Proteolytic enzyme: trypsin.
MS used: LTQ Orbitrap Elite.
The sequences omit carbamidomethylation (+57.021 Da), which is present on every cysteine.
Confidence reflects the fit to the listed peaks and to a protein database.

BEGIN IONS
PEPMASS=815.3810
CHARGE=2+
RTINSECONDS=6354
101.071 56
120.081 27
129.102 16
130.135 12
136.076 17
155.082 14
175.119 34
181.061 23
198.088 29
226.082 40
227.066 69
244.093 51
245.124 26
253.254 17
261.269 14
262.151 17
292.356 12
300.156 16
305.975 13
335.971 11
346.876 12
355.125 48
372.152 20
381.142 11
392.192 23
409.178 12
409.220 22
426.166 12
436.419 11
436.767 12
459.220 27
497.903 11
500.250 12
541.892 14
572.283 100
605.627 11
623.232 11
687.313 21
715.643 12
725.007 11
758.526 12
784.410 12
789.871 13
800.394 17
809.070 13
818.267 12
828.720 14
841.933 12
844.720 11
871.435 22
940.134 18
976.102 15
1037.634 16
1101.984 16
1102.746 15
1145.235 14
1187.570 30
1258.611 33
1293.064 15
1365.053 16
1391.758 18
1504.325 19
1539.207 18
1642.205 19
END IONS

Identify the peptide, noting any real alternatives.
1) QDQASTQALDYFSR | high

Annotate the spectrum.
a1 at 101.071 | imm F at 120.081 | imm Y at 136.076 | y1 at 175.119 | b2-H2O at 226.082 | b2-NH3 at 227.066 | b2 at 244.093 | y2-NH3 at 245.124 | y2 at 262.151 | int. ALD at 300.156 | b3-NH3 at 355.125 | b3 at 372.152 | y3-NH3 at 392.192 | y3 at 409.220 | b4-NH3 at 426.166 | y8^2 at 500.250 | y4 at 572.283 | y5 at 687.313 | y6 at 800.394 | y7 at 871.435 | y10 at 1187.570 | y11 at 1258.611

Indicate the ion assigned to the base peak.
Peak m/z 572.283 -> y4: the last 4 residues (YFSR), charge 1+.

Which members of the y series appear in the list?
y1, y2, y3, y4, y5, y6, y7, y8, y10 and y11.

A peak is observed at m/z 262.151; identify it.
m/z: 262.151 | Ion: y2 | Description: the last 2 residues (SR), charge 1+